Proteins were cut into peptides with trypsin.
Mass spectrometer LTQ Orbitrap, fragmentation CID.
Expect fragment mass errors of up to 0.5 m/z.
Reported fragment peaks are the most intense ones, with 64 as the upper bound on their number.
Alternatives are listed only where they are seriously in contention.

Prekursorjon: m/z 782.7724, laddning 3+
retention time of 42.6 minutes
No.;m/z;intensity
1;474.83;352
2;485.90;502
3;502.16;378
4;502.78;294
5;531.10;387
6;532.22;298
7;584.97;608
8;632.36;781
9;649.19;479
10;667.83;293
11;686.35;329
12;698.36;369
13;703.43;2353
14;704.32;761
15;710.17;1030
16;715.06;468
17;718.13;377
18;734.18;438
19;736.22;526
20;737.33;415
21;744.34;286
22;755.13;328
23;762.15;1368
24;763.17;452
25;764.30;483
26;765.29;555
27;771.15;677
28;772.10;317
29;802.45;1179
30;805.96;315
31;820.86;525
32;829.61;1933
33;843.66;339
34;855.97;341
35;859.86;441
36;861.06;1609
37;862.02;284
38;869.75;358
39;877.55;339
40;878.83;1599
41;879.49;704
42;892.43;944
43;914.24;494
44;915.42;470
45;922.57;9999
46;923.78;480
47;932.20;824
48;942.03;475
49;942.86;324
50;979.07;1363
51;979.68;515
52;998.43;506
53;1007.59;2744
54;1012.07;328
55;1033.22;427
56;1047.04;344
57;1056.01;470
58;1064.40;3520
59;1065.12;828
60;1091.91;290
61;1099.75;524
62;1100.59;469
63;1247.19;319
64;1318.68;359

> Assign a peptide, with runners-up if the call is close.
FANGLSVNDFLRPNSVLNLKK
How sure: confident, 99%

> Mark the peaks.
* 584.97 = y10^2
* 667.83 = b12^2
* 710.17 = y19^3
* 715.06 = y12^2
* 829.61 = y14^2
* 878.83 = y15^2
* 922.57 = y16^2
* 979.07 = y17^2
* 1007.59 = y18^2
* 1064.40 = y19^2

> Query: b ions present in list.
b12.

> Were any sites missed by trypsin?
n = 1; after K20.

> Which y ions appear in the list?
y10, y12, y14, y15, y16, y17, y18 and y19.

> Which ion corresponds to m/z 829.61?
mz=829.61; ion=y14^2; description=the last 14 residues (NDFLRPNSVLNLKK), charge 2+